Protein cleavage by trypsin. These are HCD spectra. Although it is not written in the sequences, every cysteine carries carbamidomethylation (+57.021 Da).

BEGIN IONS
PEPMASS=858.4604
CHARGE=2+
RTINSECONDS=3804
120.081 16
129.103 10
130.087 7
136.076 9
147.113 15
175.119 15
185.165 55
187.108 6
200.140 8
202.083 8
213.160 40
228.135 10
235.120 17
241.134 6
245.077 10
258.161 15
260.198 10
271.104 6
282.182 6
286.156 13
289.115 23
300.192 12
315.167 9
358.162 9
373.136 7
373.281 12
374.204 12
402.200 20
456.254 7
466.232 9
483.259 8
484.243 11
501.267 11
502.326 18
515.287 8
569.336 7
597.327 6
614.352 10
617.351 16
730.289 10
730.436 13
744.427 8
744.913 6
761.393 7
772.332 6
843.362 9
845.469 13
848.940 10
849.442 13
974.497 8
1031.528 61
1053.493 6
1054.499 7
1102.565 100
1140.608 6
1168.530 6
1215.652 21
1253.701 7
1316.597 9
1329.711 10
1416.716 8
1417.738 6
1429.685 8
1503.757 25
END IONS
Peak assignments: y(1) +K 147.11, y(2) +L 260.20, y(3) +L 373.28, y(4) +E 502.33, y(5) +D 617.35, y(6) +I 730.44, y(7) +D 845.47, y(8) +E 974.50, y(9) +G 1031.53, y(10) +A 1102.57, y(11) +I 1215.65, y(13) +SN 1416.72, y(14) +S 1503.76, b(2) +LV 213.16, b(3) +S 300.19, b(5) +SN 501.27, b(6) +I 614.35, y(1)-H2O 129.10, y(1)-NH3 130.09, b(3)-H2O 282.18, b(5)-H2O 483.26, b(5)-NH3 484.24, b(6)-NH3 597.33, a(2) 185.17, int. VS 187.11, int. NI-CO 200.14, int. SN 202.08, int. NI 228.14, int. ED 245.08, int. SSN-H2O 271.10, int. SSN 289.12, int. SNI 315.17, int. EDI 358.16, int. AGED 373.14, int. SSNI 402.20
Top candidate: LVSSNIAGEDIDELLK
Reliability: very strong
Modified residues: none; Formula: C74H126N18O28; Monoisotopic mass: 1714.8989 Da; Mass error: +4.3 ppm; Cleavages seen: 13 of 15; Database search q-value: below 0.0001; Measured neutral mass: 1714.906 Da; Order taken from the database: L1-V2, S4-N5